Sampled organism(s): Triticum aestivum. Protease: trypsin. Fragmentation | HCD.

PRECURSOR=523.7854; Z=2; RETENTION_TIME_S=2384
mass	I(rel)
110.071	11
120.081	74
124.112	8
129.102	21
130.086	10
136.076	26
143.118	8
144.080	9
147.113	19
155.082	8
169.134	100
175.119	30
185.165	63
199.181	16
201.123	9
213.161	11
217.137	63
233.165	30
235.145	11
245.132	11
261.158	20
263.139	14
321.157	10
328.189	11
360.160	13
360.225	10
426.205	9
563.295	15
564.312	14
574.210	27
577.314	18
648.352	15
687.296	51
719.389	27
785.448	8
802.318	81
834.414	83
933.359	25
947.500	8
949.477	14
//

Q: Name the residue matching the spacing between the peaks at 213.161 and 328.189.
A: The peaks are 115.028 apart, matching aspartate (D) with residue mass 115.027.

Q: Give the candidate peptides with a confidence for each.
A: VIDAATMLGR
Posterior probability: 99%

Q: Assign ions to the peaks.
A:
834.414 → y8
185.165 → a2
175.119 → y1
719.389 → y7
577.314 → y5
648.352 → y6
328.189 → b3
213.161 → b2
947.500 → y9

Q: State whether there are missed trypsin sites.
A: No missed cleavages.

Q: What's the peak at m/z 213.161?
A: The annotation at m/z 213.161 is b2, which stands for the first 2 residues (VI), charge 1+.

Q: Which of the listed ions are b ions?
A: b2 and b3.